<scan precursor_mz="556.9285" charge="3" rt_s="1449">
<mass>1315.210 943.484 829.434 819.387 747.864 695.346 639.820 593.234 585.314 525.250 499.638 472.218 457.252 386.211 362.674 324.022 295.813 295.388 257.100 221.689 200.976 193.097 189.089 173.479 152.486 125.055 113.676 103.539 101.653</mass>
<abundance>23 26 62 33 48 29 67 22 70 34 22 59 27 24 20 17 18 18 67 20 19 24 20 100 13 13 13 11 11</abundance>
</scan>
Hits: {"SSSEPTHNPFQAPNR": 0.99}
Mods: none; Calculated mass: 1667.7652 Da; Precursor mass error: -0.9 ppm; Share of listed intensity explained: 38%; Backbone bonds with an ion: 7 of 14; Taxon: Schizosaccharomyces japonicus; Observed mass: 1667.764 Da; Residues the ladder does not order: S3-E4, P5-H7, P9-F10, P13-R15
Peak annotations: 386.21 = y3, 457.25 = y4, 585.31 = y5, 829.43 = y7, 943.48 = y8, 639.82 = y11 2+, 747.86 = y13 2+, 695.35 = y12-H2O 2+

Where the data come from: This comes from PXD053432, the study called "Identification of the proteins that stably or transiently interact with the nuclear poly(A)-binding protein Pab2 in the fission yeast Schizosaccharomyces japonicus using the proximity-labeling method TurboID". The sample derives from Schizosaccharomyces japonicus. Recorded for this sample: material: vegetative cells; genotype: parental strain (untagged); treatment: no bait (parental control); extract: streptavidin enrichment of biotinylated proteins. The digesting enzyme was trypsin. Mass spectrometer Orbitrap Fusion, fragmentation HCD.